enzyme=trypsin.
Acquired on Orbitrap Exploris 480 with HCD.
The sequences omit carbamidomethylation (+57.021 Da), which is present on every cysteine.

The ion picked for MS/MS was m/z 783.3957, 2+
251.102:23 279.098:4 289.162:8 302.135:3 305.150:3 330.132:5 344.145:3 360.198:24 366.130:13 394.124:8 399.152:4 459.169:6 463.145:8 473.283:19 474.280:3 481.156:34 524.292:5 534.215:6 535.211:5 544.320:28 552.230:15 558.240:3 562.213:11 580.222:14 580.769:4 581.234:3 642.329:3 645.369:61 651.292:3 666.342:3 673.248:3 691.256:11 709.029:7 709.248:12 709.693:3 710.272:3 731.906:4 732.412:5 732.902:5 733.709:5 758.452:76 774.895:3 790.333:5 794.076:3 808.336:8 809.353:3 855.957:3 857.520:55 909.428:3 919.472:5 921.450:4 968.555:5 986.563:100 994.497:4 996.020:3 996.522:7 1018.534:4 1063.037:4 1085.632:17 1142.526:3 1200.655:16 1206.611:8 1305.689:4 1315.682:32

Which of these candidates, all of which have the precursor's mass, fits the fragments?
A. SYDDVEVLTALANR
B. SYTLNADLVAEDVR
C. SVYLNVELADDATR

Answer: A

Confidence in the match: 0.99
Fragment assignments:
289.162,y2
360.198,y3
473.283,y4
544.320,y5
645.369,y6
758.452,y7
857.520,y8
986.563,y9
1085.632,y10
1200.655,y11
1315.682,y12
251.102,b2
366.130,b3
481.156,b4
580.222,b5
808.336,b7
968.555,y9-H2O
463.145,b4-H2O
562.213,b5-H2O
691.256,b6-H2O
790.333,b7-H2O
552.230,a5
279.098,int. YD
330.132,int. DDV
344.145,int. DVE
394.124,int. YDD
459.169,int. DDVE